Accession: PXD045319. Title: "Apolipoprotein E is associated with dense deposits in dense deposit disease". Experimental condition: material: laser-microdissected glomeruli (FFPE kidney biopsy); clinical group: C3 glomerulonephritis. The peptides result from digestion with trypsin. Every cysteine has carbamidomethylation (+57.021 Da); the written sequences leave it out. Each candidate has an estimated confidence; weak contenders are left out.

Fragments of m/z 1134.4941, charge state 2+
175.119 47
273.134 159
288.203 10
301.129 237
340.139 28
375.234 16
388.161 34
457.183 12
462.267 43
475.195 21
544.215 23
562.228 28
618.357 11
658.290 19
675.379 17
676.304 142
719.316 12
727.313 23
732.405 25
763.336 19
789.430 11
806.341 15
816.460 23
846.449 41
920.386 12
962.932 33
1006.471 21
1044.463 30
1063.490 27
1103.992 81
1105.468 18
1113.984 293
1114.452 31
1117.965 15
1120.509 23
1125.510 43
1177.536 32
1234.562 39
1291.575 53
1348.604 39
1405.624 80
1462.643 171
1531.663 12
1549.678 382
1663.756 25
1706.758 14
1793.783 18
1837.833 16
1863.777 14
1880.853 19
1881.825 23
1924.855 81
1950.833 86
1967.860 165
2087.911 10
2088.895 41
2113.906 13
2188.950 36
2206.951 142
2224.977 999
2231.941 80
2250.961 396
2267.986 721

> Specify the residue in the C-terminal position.
Arginine [R].

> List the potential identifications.
HYSSSR(+0.98)SGGGGGGGGCGGGGGVSSLR [90%]

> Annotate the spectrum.
175.119 -> y1; 288.203 -> y2; 375.234 -> y3; 462.267 -> y4; 618.357 -> y6; 675.379 -> y7; 732.405 -> y8; 789.430 -> y9; 846.449 -> y10; 1006.471 -> y11; 1063.490 -> y12; 1120.509 -> y13; 1177.536 -> y14; 1234.562 -> y15; 1291.575 -> y16; 1348.604 -> y17; 1405.624 -> y18; 1462.643 -> y19; 1549.678 -> y20; 1706.758 -> y21; 1793.783 -> y22; 1967.860 -> y24; 301.129 -> b2; 388.161 -> b3; 475.195 -> b4; 562.228 -> b5; 719.316 -> b6; 806.341 -> b7; 920.386 -> b9; 1531.663 -> y20-H2O; 1863.777 -> y23-NH3; 1950.833 -> y24-NH3; 2113.906 -> y25-NH3; 457.183 -> b4-H2O; 544.215 -> b5-H2O; 273.134 -> a2; 2267.986 -> parent

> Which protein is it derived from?
Keratin, type I cytoskeletal 10 (KRT10, P13645), residues 10 to 35.

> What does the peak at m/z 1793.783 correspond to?
m/z: 1793.783 | Ion: y22 | Description: the last 22 residues (SRSGGGGGGGGCGGGGGVSSLR), charge 1+

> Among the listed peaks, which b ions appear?
b2, b3, b4, b5, b6, b7 and b9.